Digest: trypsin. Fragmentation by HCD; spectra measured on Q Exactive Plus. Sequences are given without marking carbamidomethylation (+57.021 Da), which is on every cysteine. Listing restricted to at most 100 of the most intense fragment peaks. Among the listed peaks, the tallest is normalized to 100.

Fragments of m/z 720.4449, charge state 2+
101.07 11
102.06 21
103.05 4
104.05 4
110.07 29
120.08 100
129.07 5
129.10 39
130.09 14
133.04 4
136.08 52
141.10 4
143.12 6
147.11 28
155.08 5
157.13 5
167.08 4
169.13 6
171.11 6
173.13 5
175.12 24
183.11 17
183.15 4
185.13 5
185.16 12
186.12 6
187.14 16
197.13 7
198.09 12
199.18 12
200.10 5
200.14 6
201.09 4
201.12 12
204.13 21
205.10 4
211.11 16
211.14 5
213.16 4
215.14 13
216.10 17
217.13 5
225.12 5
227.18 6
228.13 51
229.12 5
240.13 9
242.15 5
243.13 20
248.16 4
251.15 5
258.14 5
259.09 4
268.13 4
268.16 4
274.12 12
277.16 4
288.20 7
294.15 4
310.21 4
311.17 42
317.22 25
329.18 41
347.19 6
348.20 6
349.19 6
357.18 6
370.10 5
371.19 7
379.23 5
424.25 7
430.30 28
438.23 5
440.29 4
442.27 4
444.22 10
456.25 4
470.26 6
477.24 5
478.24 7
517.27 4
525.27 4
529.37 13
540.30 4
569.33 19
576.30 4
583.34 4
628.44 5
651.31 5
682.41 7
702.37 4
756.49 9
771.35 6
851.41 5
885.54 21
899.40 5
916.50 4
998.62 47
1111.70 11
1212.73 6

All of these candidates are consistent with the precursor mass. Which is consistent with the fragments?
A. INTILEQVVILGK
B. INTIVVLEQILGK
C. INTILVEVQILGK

Best fit: A

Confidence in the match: very high, 99%
Ions assigned:
101.07,Imm-Q
102.06,Imm-E
129.10,y1-H2O
130.09,y1-NH3
147.11,y1
186.12,y2-H2O
200.14,a2
204.13,y2
211.11,b2-NH3
228.13,b2
311.17,b3-H2O
317.22,y3
329.18,b3
357.18,internal EQV
371.19,internal LEQ
424.25,b4-H2O
430.30,y4
440.29,internal QVVI
442.27,b4
456.25,internal EQVV
470.26,internal LEQV
529.37,y5
628.44,y6
756.49,y7
885.54,y8
998.62,y9
1111.70,y10